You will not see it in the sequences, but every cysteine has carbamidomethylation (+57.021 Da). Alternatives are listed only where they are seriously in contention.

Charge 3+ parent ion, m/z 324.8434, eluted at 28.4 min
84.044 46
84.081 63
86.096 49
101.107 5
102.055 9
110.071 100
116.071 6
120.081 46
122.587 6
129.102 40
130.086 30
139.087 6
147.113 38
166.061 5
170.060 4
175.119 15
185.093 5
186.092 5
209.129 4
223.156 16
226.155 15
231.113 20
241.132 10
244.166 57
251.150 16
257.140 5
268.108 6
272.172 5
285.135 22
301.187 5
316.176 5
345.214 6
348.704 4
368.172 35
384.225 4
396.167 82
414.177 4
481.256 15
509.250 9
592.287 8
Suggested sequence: EFHITTPK
Est. probability: 99%
Other contenders: none in contention
Modified residues: none
Molecular formula: C45H69N11O13
Monoisotopic mass: 971.5076 Da
Error: +0.8 ppm
Share of listed intensity explained: 80%
Backbone bonds with an ion: 5 of 7
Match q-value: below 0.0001
Species: Toxoplasma gondii
Measured neutral mass: 971.508 Da
Stretches of unproven order: E1-F2, I4-T5
Assignments: {"immonium E-H2O": 84.044, "immonium K-NH3": 84.081, "immonium L/I": 86.096, "immonium K": 101.107, "a1": 102.055, "immonium H": 110.071, "immonium F": 120.081, "y2++": 122.587, "y1-H2O": 129.102, "y1-NH3": 130.086, "y1": 147.113, "HI-CO internal": 223.156, "y2-H2O": 226.155, "y2": 244.166, "HI internal": 251.150, "FH-CO internal": 257.140, "FH internal": 285.135, "y3": 345.214, "y6++": 348.704, "b3-H2O": 396.167, "b3": 414.177, "b4-H2O": 509.250}

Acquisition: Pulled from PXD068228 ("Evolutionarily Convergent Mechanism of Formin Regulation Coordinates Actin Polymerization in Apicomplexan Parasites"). Species sampled: Toxoplasma gondii ME49. Proteins were proteolysed with trypsin. Analysis was carried out on Orbitrap Eclipse.